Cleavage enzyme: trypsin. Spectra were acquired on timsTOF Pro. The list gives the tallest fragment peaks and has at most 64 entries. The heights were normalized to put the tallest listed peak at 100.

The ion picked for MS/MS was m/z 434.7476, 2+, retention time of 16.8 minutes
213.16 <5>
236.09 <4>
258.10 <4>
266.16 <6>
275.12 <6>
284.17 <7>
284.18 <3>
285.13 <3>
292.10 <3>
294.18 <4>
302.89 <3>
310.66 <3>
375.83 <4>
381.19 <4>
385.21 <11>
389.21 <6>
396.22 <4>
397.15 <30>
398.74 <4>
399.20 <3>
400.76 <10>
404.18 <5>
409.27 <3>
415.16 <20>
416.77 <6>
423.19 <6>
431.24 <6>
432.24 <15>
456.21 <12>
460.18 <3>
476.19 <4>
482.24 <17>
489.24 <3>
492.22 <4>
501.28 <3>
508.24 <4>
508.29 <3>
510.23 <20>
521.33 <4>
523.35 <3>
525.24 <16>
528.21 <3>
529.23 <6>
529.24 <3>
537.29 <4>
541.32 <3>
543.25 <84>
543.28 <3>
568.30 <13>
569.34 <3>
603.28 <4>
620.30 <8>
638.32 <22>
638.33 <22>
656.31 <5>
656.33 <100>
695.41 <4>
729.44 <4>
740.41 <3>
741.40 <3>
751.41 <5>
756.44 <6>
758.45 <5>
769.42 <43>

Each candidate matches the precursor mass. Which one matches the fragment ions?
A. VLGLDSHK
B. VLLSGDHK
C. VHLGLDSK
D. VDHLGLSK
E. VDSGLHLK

B, sequence VLLSGDHK. b and y ions that find a matching peak: 5 for A, 8 for B, 2 for C, 2 for D and 3 for E.

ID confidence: high, 99%
Matched peaks: 213.16 = b2 | 266.16 = y2-H2O | 284.17 = y2 | 381.19 = y3-H2O | 385.21 = y7++ | 399.20 = y3 | 456.21 = y4 | 525.24 = y5-H2O | 543.25 = y5 | 638.33 = y6-H2O | 656.33 = y6 | 751.41 = y7-H2O | 769.42 = y7